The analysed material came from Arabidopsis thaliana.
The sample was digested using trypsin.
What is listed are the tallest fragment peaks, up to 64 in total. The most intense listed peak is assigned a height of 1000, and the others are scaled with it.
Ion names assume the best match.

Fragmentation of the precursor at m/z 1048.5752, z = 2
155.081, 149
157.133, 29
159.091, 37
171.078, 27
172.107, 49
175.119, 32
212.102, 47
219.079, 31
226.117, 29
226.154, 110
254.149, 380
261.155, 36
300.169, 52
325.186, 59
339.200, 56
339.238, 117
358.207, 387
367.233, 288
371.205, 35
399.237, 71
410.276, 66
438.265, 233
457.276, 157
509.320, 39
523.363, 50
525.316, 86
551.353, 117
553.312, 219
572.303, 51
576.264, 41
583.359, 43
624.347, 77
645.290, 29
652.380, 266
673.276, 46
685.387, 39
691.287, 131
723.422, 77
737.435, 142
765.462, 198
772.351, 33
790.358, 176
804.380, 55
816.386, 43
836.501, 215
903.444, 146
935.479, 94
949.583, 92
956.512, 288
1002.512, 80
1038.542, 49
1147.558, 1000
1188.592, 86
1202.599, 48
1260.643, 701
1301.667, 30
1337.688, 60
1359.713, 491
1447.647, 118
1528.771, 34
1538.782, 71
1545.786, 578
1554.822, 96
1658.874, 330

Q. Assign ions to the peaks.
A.
155.081 → internal PG
157.133 → a2
159.091 → W immonium
212.102 → internal PN
254.149 → internal PGV
261.155 → y2
300.169 → internal LW
339.200 → b4
358.207 → y3
367.233 → internal LPGV
399.237 → internal VLW
410.276 → a5
438.265 → b5
457.276 → y4
551.353 → b6
553.312 → internal PGVLW
572.303 → y5
576.264 → internal PDSYL
652.380 → internal PGVLWV
685.387 → y6
691.287 → internal PDSYLD
737.435 → b7
836.501 → b8
935.479 → y8
949.583 → b9
956.512 → y17²⁺
1147.558 → y10
1260.643 → y11
1359.713 → y12
1528.771 → y13-NH3
1545.786 → y13
1658.874 → y14

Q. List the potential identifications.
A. ALPGVLWVLPDSYLDVPNK 0.99

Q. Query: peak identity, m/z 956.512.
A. For m/z 956.512, the assignment is y17²⁺: the last 17 residues (PGVLWVLPDSYLDVPNK), charge 2+.

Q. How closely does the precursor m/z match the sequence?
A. That is an error of +0.2 ppm, since the calculated m/z is 1048.5750.

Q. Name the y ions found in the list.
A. y2, y3, y4, y5, y6, y8, y10, y11, y12, y13, y14 and y17.

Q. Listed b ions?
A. b4, b5, b6, b7, b8 and b9.